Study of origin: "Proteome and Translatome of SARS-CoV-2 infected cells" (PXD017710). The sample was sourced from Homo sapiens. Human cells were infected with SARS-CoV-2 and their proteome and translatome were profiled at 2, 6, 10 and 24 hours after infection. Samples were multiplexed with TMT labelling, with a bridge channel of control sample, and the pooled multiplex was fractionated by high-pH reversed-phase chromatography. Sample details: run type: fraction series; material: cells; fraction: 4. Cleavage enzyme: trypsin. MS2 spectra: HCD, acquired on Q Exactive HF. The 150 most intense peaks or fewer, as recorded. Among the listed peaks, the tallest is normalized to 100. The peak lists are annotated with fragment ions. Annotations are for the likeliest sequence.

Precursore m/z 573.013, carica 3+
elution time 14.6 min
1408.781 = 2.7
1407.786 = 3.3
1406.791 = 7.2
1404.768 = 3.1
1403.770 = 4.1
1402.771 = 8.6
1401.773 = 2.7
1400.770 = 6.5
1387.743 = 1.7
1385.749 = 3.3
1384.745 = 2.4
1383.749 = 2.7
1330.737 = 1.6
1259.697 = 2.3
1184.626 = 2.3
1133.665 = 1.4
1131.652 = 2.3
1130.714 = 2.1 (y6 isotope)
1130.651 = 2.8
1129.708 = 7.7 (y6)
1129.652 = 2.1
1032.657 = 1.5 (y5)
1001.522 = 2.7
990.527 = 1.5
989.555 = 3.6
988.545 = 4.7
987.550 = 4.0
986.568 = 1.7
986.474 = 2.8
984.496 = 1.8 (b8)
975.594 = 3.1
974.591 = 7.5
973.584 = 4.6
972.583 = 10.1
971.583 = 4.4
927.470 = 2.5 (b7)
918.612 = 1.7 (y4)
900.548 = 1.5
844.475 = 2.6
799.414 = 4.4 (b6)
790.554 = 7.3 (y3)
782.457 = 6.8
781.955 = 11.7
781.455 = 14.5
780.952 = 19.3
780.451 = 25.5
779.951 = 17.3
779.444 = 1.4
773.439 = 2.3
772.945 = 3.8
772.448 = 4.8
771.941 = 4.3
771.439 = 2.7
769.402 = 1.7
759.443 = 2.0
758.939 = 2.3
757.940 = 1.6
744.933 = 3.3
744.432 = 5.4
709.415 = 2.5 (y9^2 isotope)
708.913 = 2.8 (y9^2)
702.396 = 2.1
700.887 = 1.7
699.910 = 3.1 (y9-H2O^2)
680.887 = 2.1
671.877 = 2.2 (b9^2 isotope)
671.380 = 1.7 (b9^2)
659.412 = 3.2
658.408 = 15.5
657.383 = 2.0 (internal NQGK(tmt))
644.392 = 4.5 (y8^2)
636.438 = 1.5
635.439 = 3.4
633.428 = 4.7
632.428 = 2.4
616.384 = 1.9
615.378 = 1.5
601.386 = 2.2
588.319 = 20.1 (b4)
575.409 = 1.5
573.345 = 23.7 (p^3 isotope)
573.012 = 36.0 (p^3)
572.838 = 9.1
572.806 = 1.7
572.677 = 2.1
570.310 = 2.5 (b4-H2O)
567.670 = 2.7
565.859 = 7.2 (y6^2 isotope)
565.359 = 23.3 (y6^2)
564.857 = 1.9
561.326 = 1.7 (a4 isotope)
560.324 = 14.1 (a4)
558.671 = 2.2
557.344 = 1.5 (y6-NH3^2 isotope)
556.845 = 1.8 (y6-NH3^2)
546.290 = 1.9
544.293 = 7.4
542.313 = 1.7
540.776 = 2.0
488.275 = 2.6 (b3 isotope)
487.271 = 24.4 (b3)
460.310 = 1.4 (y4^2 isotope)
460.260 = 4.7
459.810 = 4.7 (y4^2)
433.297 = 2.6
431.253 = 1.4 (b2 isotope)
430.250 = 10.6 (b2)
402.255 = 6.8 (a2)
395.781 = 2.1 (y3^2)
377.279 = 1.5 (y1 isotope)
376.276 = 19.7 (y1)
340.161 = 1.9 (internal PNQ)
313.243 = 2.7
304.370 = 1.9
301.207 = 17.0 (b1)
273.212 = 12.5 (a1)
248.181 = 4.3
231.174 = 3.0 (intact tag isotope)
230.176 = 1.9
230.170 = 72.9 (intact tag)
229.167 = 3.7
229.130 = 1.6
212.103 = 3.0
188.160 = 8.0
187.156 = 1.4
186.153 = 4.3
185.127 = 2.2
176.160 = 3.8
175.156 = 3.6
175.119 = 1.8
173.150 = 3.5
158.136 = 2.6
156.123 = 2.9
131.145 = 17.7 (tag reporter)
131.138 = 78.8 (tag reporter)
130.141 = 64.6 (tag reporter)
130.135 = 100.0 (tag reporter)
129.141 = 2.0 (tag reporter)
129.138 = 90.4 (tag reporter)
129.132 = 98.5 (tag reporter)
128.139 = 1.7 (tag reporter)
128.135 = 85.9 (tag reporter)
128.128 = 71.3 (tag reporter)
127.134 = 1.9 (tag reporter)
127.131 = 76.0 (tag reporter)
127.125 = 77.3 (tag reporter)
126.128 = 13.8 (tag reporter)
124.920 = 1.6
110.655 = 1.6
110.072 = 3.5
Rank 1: (tmt)-AEGTPNQGK(tmt)K(tmt)
Estimated confidence: firm
Mods: a TMT 6/10/11-plex tag on the N-terminus, a TMT 6/10/11-plex tag on K9 and a TMT 6/10/11-plex tag on K10 | Formula: C66[13C]12H132N17[15N]3O22 | Calculated mass: 1716.0139 Da | Intensity explained: 74% | Bonds covered: 9 of 9